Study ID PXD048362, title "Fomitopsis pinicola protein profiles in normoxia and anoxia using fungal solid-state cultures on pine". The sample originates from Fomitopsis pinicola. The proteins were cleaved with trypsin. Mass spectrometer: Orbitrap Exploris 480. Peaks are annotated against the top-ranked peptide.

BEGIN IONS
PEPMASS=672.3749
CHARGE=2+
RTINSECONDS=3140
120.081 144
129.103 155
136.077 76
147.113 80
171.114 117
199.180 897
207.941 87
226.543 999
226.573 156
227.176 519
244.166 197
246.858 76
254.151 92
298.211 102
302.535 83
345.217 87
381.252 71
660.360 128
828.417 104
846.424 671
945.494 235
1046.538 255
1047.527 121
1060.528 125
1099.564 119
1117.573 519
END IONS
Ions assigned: 199.180 = a(2); 846.424 = y(8); 1117.573 = y(11); 227.176 = b(2); 1046.538 = y(10); 945.494 = y(9); 244.166 = y(2); 129.103 = y(1)-H2O; 660.360 = y(6); 1099.564 = y(11)-H2O; 828.417 = y(8)-H2O; 298.211 = b(3); 345.217 = y(3); 147.113 = y(1); 381.252 = b(4)-H2O
Best match: LLATVGESLDTPK (99%)
Mods: none
Chemical formula: C59H102N14O21
Precursor error: +0.6 ppm
Bond coverage: 8 of 12
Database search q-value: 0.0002
Neutral mass: 1342.735 Da